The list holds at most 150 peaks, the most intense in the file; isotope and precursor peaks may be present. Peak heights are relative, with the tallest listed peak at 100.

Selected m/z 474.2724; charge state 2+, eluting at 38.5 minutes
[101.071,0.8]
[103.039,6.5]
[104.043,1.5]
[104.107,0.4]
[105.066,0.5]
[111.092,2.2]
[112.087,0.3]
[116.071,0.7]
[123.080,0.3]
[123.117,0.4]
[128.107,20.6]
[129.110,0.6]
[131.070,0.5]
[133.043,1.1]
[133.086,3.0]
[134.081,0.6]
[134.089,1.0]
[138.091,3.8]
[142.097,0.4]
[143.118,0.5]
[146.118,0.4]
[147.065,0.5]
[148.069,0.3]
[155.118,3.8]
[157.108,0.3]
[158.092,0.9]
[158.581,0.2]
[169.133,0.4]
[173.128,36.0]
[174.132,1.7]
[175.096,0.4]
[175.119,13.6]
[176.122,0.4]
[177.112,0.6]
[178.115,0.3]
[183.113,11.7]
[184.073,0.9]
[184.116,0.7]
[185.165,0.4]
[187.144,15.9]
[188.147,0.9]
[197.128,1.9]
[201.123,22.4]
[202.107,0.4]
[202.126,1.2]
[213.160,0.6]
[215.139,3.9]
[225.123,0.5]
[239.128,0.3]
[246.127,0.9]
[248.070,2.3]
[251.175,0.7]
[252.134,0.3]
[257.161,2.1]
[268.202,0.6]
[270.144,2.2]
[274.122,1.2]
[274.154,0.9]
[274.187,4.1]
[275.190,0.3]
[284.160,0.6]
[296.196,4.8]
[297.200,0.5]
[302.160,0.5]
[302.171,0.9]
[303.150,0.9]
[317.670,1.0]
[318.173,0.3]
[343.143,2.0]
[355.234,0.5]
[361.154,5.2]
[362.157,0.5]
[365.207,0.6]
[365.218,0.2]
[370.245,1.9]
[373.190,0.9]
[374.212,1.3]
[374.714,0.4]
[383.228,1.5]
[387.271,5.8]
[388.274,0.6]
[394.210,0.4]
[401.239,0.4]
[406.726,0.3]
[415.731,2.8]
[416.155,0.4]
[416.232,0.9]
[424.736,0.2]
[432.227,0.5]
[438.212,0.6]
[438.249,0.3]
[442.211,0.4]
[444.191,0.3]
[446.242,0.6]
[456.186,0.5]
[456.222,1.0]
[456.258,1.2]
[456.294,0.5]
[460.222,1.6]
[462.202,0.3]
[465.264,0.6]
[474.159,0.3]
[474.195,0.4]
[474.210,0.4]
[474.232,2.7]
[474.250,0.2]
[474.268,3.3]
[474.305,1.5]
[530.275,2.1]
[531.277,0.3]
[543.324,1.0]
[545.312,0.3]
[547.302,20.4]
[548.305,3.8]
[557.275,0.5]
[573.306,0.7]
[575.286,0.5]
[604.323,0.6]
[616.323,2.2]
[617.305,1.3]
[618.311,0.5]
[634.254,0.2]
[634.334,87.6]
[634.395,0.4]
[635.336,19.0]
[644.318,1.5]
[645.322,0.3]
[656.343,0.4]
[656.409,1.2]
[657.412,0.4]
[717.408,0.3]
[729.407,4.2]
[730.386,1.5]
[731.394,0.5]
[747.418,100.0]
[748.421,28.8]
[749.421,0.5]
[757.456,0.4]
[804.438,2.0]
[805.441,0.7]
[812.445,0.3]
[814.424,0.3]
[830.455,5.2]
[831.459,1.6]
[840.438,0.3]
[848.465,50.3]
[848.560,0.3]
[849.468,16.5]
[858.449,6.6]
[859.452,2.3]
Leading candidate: VTLSC(cam)LVR (near certain, 99%)
PTMs: carbamidomethylation on C5 | Theoretical neutral mass: 946.5270 Da | Measured neutral mass: 946.530 Da
Fragment matches: 747.418 = y(6); 634.334 = y(5); 848.465 = y(7); 173.128 = a(2); 748.421 = y(6) M+1; 201.123 = b(2); 547.302 = y(4); 635.336 = y(5) M+1; 849.468 = y(7) M+1; 187.144 = TL-CO internal; 175.119 = y(1); 183.113 = b(2)-H2O; 387.271 = y(3); 830.455 = y(7)-H2O; 361.154 = LSC(cam) internal; 296.196 = b(3)-H2O; 729.407 = y(6)-H2O; 274.187 = y(2); 215.139 = TL internal; 548.305 = y(4) M+1; 474.268 = prec^2+; 415.731 = y(7)-H2O^2+; 248.070 = SC(cam) internal; 616.323 = y(5)-H2O; 257.161 = y(2)-NH3; 530.275 = y(4)-NH3; 343.143 = LSC(cam)-H2O internal; 370.245 = y(3)-NH3; 197.128 = TL-H2O internal; 174.132 = a(2) M+1; 460.222 = SC(cam)LV internal; 831.459 = y(7)-H2O M+1; 730.386 = y(6)-NH3; 383.228 = b(4)-H2O; 617.305 = y(5)-NH3; 374.212 = y(6)^2+; 274.122 = C(cam)L internal; 202.126 = b(2) M+1; 133.043 = imm(C(cam)); 317.670 = y(5)^2+; 302.171 = TLS internal; 373.190 = C(cam)LV internal; 158.092 = y(1)-NH3; 274.154 = y(4)^2+; 416.232 = y(7)-H2O^2+ M+1; 246.127 = C(cam)L-CO internal; 188.147 = TL-CO internal M+1; 184.116 = b(2)-H2O M+1; 284.160 = TLS-H2O internal; 365.207 = y(6)-H2O^2+; 213.160 = LV internal; 388.274 = y(3) M+1; 465.264 = prec-H2O^2+; 731.394 = y(6)-NH3 M+1; 297.200 = b(3)-H2O M+1; 362.157 = LSC(cam) internal M+1; 749.421 = y(6) M+2; 618.311 = y(5)-NH3 M+1; 401.239 = b(4); 176.122 = y(1) M+1; 656.343 = b(6)-H2O; 185.165 = LV-CO internal; 374.714 = y(6)^2+ M+1; 157.108 = y(1)-H2O; 275.190 = y(2) M+1; 531.277 = y(4)-NH3 M+1; 462.202 = TLSC(cam) internal; 318.173 = y(5)^2+ M+1; 112.087 = imm(R-NH3); 424.736 = y(7)^2+

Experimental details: A palaeoproteomic workflow was tested on laboratory paint reconstructions (mock-ups with egg or animal glue binders and various pigments, sampled as large and small samples) and then applied to micro-samples from a 15th-century panel painting to identify proteinaceous binders and their species of origin. This run is the large sample from paint mock-up C. Digestion of the proteins employed trypsin. Precursors were fragmented using HCD.